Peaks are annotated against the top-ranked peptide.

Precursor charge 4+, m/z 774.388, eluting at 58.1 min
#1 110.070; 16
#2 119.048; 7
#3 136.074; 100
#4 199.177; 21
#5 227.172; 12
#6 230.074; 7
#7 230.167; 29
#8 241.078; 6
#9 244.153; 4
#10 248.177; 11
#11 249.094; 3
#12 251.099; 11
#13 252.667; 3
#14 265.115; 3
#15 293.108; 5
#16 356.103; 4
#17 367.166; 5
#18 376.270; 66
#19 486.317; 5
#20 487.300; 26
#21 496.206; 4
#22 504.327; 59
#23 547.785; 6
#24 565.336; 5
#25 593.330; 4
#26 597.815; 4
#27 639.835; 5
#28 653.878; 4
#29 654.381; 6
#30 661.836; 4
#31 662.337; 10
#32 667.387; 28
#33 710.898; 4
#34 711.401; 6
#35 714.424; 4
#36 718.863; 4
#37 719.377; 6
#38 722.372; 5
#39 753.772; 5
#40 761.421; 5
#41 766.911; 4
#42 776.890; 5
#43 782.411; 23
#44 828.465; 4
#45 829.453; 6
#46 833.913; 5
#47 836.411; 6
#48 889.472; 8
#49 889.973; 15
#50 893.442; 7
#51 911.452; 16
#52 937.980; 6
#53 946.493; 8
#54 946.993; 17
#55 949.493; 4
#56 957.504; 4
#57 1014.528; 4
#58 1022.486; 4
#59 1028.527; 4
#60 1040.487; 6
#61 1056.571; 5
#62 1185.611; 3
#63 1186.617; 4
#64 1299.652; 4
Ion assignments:
110.070 imm(H)
136.074 imm(Y)
199.177 a2
227.172 b2
230.074 internal DN
230.167 tag ion
244.153 y2-NH3++
252.667 y2++
265.115 internal YE-CO
293.108 internal YE
367.166 internal TQH
376.270 y1
486.317 y2-H2O
487.300 y2-NH3
496.206 internal TQHE
504.327 y2
565.336 a5
593.330 b5
653.878 b9++
654.381 b9++ isotope
667.387 y3
710.898 b10++
711.401 b10++ isotope
714.424 internal ENIK[TMT6plex]
722.372 b6
766.911 b11-NH3++
782.411 y4
836.411 b7
889.472 b13++
889.973 b13++ isotope
893.442 y5-H2O
911.452 y5
937.980 b14-NH3++
946.493 b14++
946.993 b14++ isotope
949.493 b8
1022.486 y6-H2O
1040.487 y6
Putative peptide: LLTQHENIK[TMT6plex]NEIDNYEEDYQK[TMT6plex]
How sure: 99%
Modifications: a TMT 6/10/11-plex tag on K9 and a TMT 6/10/11-plex tag on K21; Formula: C130[13C]8H214N32[15N]2O46; Calculated mass: 3093.5661 Da; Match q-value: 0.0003; Protein: Spectrin beta chain, non-erythrocytic 1 (Sptbn1, Q62261); Order taken from the database: T3-H5, E11-D13

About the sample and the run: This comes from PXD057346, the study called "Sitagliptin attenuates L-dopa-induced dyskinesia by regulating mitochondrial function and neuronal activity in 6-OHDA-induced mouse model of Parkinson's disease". Sampled organism(s): Mus musculus. Recorded for this sample: run type: fraction series; material: striatum; mixed conditions: vehicle + L-dopa and sitagliptin + L-dopa; fraction: fraction 07. The protein sample was treated with trypsin for digestion. Precursors were fragmented using HCD; instrument: Orbitrap Exploris 240.